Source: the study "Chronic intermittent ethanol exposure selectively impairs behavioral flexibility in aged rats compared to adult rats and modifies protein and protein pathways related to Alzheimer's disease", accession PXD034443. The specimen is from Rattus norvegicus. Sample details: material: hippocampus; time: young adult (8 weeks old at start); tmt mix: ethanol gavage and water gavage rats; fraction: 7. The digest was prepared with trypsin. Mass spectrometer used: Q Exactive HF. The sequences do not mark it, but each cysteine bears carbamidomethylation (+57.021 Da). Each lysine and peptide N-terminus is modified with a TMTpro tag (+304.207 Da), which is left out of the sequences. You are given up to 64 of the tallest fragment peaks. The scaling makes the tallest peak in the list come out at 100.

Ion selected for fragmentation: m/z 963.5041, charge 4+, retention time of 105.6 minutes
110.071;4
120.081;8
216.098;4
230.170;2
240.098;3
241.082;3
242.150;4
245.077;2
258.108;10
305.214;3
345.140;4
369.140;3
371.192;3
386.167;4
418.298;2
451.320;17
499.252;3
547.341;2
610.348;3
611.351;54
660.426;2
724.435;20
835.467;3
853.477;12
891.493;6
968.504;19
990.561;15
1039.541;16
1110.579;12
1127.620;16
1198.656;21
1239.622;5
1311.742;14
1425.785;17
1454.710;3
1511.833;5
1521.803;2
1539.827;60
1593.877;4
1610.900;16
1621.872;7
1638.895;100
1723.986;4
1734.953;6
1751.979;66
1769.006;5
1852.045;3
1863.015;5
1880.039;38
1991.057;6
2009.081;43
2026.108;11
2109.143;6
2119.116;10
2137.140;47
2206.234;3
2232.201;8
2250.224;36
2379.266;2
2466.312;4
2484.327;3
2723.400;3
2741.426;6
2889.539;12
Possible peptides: {"LELCAVHALNNVLQEQLFSQEAADEICK": 0.99}
Elemental formula: C155[13C]14H274N40[15N]4O53S2; Theoretical neutral mass: 3849.9890 Da; Backbone bonds with an ion: 26 of 27; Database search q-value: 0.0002; Neutral mass: 3849.987 Da; Residues whose order the peaks leave open: C4-A5
Assignments: {"1638.895": "b12", "1751.979": "b13", "1539.827": "b11", "611.351": "y2", "2137.140": "b16", "2009.081": "b15", "1880.039": "b14", "2250.224": "b17", "1198.656": "b8", "724.435": "y3", "968.504": "y5", "451.320": "y1", "1425.785": "b10", "1610.900": "a12", "1039.541": "y6", "1127.620": "b7", "990.561": "b6", "1311.742": "b9", "1110.579": "y7", "853.477": "y4", "258.108": "internal QE", "2119.116": "b16-H2O", "120.081": "F immonium", "2232.201": "b17-H2O", "1621.872": "b12-NH3", "1734.953": "b13-NH3", "1991.057": "b15-H2O", "2741.426": "b21", "2109.143": "a16", "891.493": "b5", "1239.622": "y8", "1863.015": "b14-NH3", "1511.833": "a11", "216.098": "internal SQ", "242.150": "internal LQ", "110.071": "H immonium", "1723.986": "a13", "2466.312": "b19-H2O", "345.140": "internal SQE", "386.167": "internal QEQ", "240.098": "internal QE-H2O", "1852.045": "a14", "371.192": "internal LQE", "499.252": "internal LQEQ", "1454.710": "y10", "305.214": "whole tag", "835.467": "y4-H2O", "2484.327": "b19", "2723.400": "b21-H2O", "547.341": "b2", "2379.266": "b18-H2O", "660.426": "b3", "245.077": "internal DE", "418.298": "b1"}